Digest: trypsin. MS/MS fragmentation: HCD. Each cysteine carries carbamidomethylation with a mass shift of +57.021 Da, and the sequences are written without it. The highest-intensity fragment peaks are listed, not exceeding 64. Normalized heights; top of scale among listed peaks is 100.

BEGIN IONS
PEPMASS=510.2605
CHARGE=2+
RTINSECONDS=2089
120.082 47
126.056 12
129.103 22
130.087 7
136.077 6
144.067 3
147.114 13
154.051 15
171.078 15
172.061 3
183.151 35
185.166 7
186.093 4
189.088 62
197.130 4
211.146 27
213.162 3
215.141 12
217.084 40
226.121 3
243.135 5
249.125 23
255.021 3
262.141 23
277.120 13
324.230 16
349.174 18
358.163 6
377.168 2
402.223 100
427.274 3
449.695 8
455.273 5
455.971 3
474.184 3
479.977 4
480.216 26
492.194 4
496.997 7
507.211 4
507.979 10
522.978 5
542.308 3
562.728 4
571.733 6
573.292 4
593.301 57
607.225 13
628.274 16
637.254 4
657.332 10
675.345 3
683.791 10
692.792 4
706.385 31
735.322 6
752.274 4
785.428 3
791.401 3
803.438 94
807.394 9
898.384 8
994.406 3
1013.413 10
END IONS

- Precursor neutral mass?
  Neutral mass: 1018.506 Da; formula: (m/z − 1.00728) × 2.

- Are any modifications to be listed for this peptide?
  None.

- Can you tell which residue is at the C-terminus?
  K, that is, lysine.

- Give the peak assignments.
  {"y7++": 402.223, "y7": 803.438, "a2": 189.088, "y5": 593.301, "b2": 217.084, "int(PL-CO)": 183.151, "y6": 706.385, "int(PL)": 211.146, "y4": 480.216, "y2": 262.141, "y1-H2O": 129.103, "y3": 349.174, "int(PLL)": 324.230, "y1": 147.114, "int(PLLMSD)": 657.332, "y1-NH3": 130.087, "int(PLLM)": 455.273, "y7-H2O": 785.428, "int(PLLMS)": 542.308}

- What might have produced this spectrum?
  SEPLLMSDK
Confidence: 0.99
Alternative assignments: none